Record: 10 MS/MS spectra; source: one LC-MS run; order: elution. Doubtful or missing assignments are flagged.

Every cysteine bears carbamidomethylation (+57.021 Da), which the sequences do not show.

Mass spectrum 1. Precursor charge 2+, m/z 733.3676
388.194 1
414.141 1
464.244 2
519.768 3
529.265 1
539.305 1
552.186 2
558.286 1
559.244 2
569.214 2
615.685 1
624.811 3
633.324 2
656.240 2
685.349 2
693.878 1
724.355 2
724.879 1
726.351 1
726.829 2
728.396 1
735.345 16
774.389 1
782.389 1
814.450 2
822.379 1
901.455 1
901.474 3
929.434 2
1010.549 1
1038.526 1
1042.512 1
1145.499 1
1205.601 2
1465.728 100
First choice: AETNLREDIYGGK [fairly high]
Mass error: -0.2 ppm; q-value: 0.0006
Ions assigned:
| m/z | ion |
|---|---|
| 1465.73 | p |
| 624.81 | y11-NH3++ |
| 633.32 | y11++ |
| 724.36 | p-H2O++ |
| 1205.60 | b10 |
| 685.35 | b6 |
| 929.43 | b8 |
| 1042.51 | b9 |
| 529.27 | b5 |

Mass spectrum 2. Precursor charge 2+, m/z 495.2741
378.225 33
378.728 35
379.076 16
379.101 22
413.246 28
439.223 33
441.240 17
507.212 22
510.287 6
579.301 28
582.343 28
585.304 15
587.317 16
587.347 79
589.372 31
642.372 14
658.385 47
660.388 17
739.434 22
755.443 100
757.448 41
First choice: SFPAAAQAVK [fairly high]
Mass error: -0.5 ppm; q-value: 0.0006
Ions assigned:
| m/z | ion |
|---|---|
| 755.44 | y8 |
| 587.35 | y6 |
| 658.39 | y7 |
| 378.23 | y8++ |

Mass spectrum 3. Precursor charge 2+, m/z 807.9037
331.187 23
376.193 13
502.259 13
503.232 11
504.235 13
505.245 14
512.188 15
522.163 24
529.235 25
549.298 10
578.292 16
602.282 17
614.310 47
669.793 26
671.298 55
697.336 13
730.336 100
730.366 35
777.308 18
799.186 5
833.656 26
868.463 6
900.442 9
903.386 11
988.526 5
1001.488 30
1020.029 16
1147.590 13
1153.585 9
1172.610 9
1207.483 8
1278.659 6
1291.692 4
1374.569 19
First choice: GTGLDGLTGIPEQNDK [fairly high]
Mass error: +2.0 ppm; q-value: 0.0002
Ions assigned:
| m/z | ion |
|---|---|
| 730.34 | y6 |
| 614.31 | b7 |
| 1001.49 | y9 |
| 504.24 | y4 |
| 1153.59 | y11-H2O |
| 900.44 | y8 |

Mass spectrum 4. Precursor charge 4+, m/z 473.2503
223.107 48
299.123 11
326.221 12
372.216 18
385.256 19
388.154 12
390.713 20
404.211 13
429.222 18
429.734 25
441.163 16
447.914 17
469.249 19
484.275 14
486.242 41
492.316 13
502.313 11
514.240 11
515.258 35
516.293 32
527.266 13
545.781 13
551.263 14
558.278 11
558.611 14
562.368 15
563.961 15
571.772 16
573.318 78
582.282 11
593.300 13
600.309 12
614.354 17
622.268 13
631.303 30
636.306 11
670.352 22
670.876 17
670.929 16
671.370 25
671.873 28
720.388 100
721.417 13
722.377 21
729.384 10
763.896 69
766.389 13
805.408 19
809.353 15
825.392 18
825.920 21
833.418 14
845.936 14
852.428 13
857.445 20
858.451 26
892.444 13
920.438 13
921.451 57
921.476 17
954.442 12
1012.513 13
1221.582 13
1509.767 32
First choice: LSYADDRVIHFGMIPR [high]
Mass error: +5.4 ppm; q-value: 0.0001
Ions assigned:
| m/z | ion |
|---|---|
| 720.39 | y6 |
| 573.32 | y5 |
| 763.90 | y13++ |
| 516.29 | y4 |
| 1509.77 | y13-NH3 |
| 857.45 | y7 |
| 385.26 | y3 |
| 429.22 | y7++ |
| 670.88 | y11++ |
| 563.96 | y14+++ |
| 920.44 | b8 |

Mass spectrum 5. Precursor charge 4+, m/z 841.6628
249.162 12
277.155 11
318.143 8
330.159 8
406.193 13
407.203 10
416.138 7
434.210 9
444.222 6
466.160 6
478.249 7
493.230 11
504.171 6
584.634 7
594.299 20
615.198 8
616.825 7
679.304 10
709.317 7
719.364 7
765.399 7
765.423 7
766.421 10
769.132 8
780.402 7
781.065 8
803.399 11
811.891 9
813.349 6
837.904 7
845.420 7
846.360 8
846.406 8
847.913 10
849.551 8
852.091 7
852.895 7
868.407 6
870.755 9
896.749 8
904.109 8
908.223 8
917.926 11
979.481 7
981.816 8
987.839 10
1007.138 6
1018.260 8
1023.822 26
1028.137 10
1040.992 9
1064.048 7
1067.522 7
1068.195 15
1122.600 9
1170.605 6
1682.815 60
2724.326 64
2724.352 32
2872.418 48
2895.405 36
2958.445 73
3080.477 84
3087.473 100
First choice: YLESFGDNVDVLGVHHSTGDVTQQSFDIKR [fairly high]
Mass error: +1.6 ppm; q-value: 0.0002
Ions assigned:
| m/z | ion |
|---|---|
| 3087.47 | y28 |
| 2958.45 | y27 |
| 2724.33 | y25 |
| 406.19 | b3 |
| 249.16 | a2 |
| 277.16 | b2 |
| 493.23 | b4 |
| 679.30 | b6-H2O |
| 1122.60 | y9 |
| 765.42 | y6 |
| 1067.52 | y29+++ |
| 780.40 | y21+++ |

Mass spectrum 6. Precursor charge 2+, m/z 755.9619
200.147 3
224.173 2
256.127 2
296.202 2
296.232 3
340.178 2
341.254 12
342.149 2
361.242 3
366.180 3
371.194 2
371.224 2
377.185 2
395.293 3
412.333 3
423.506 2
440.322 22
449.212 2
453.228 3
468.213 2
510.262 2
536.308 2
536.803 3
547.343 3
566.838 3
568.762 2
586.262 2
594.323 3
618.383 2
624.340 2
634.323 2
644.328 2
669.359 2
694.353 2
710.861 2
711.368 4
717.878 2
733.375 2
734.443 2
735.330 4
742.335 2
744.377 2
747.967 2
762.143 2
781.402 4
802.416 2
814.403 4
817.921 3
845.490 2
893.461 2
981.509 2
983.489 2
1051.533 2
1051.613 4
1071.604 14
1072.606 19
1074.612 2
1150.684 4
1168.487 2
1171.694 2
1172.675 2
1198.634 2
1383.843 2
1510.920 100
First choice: KLVVPEINASVLTK [fairly high]
Mass error: -2.5 ppm; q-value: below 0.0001
Ions assigned:
| m/z | ion |
|---|---|
| 1510.92 | p |
| 440.32 | b4 |
| 1072.61 | y10 13C |
| 1071.60 | y10 |
| 341.25 | b3 |
| 1051.61 | b10 |
| 1150.68 | b11 |
| 361.24 | y3 |
| 566.84 | b11-H2O++ |
| 547.34 | y5 |
| 536.31 | y10++ |
| 618.38 | y6 |
| 224.17 | b2-H2O |

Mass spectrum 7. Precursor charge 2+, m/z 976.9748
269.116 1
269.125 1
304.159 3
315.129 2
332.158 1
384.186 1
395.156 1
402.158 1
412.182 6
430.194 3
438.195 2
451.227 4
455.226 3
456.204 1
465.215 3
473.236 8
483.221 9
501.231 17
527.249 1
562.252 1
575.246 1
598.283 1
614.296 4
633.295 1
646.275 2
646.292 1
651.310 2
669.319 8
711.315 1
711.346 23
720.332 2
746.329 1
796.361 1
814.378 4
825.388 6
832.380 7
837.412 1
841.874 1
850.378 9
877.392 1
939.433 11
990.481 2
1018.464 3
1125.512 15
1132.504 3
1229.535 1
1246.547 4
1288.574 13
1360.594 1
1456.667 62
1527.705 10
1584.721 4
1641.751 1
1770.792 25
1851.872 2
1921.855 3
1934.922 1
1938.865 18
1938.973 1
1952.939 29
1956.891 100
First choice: TPLGGAFGVSGGDSFNVGEGK [fairly high]
Mass error: +3.8 ppm; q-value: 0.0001
Ions assigned:
| m/z | ion |
|---|---|
| 1456.67 | y15 |
| 1952.94 | p |
| 1527.71 | y16 |
| 1584.72 | y17 |
| 720.33 | y15-NH3++ |
| 1851.87 | y20 |
| 1641.75 | y18 |
| 646.29 | y14-H2O++ |
| 837.41 | y8 |

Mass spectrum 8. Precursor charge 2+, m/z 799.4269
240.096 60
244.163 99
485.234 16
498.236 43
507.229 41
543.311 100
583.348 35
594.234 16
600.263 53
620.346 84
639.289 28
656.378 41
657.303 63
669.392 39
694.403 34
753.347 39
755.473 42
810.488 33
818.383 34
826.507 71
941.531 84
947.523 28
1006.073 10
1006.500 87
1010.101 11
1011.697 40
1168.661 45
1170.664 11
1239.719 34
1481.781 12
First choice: TADAANLDAVLIADPK [fairly high]
Mass error: +2.1 ppm; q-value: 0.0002
Ions assigned:
| m/z | ion |
|---|---|
| 543.31 | y5 |
| 244.16 | y2 |
| 941.53 | y9 |
| 620.35 | y12++ |
| 826.51 | y8 |
| 1168.66 | y11 |
| 755.47 | y7 |

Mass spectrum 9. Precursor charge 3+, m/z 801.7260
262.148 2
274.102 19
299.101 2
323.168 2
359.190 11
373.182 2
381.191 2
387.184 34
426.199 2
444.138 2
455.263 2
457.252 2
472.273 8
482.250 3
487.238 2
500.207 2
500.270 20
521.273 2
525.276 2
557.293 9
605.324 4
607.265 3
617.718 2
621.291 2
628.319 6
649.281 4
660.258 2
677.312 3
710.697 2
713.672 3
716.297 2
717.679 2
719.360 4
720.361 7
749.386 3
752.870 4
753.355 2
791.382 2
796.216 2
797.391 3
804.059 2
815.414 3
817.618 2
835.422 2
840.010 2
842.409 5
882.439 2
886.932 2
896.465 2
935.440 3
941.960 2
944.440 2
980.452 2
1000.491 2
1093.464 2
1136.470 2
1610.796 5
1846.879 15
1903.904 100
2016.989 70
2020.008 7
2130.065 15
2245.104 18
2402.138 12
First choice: SADIIGYADEIGKTSYNTELSR [high]
Mass error: -1.7 ppm; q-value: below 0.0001
Ions assigned:
| m/z | ion |
|---|---|
| 1903.90 | y17 |
| 2016.99 | y18 |
| 387.18 | b4 |
| 500.27 | b5 |
| 274.10 | b3 |
| 2245.10 | y20 |
| 1846.88 | y16 |
| 2130.07 | y19 |
| 359.19 | a4 |
| 557.29 | b6 |
| 472.27 | a5 |
| 720.36 | b7 |
| 628.32 | y11++ |
| 842.41 | y15++ |
| 752.87 | b15-NH3++ |
| 719.36 | y6 |
| 605.32 | y5 |
| 749.39 | y13++ |
| 882.44 | y7 |
| 262.15 | y2 |
| 791.38 | b8 |
| 710.70 | y19+++ |
| 1000.49 | y18-NH3++ |

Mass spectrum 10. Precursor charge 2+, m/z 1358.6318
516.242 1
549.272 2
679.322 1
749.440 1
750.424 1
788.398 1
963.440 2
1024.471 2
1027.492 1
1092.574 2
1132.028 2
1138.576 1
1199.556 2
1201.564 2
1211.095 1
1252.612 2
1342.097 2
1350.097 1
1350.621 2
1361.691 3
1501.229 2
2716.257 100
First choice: SLQEGYGEVQEMIDICDFAVGLSR [low]
Ions assigned:
| m/z | ion |
|---|---|
| 2716.26 | p |
| 1024.47 | y9 |
| 963.44 | b9 |
| 1252.61 | y11 |
| 749.44 | y7 |
| 1350.10 | p-NH3++ |

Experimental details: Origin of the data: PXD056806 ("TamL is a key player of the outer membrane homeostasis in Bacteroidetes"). The sample was obtained from Flavobacterium johnsoniae. Sample conditions: medium: CYE medium. The enzyme used for digestion was trypsin. Acquisition was done on timsTOF Pro.